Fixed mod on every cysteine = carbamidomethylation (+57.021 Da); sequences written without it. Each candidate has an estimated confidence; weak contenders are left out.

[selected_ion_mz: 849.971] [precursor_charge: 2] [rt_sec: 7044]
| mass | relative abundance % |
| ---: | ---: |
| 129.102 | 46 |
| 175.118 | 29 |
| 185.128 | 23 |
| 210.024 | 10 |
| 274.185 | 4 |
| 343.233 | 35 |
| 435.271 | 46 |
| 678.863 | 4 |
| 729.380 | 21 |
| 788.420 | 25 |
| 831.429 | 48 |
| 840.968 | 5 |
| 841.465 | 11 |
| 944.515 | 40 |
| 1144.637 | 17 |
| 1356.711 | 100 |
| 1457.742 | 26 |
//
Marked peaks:
y1: 175.118
y2: 274.185
y7: 788.420
y9: 944.515
y11: 1144.637
y13: 1356.711
y13++: 678.863
y14: 1457.742
y14++: 729.380
b3: 343.233
parent-H2O++: 840.968
parent-NH3++: 841.465
Top candidate: KITPDTVGVGLTNEVR
Match probability: 0.90
Not ruled out: none
Formula: C73H127N21O25 | Calculated mass: 1697.9312 Da | Matched intensity: 65% | Bonds covered: 7 of 15 | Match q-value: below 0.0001 | Taxon: Pseudomonas putida | Measured neutral mass: 1697.927 Da | Order not fixed by the main ion series: K1-I2, P4-D5, T6-V7, G8-V9, G10-E14

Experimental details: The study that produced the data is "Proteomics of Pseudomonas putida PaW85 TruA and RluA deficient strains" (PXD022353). Sample species: Pseudomonas putida KT2440. Recorded for this sample: strain: PaW85 (KT2440 isogenic); material: whole cells; genotype: rluA deletion; medium: M9 glucose + casamino acids; time: mid-log phase. Proteolysis: trypsin. Which instrument? LTQ Orbitrap XL.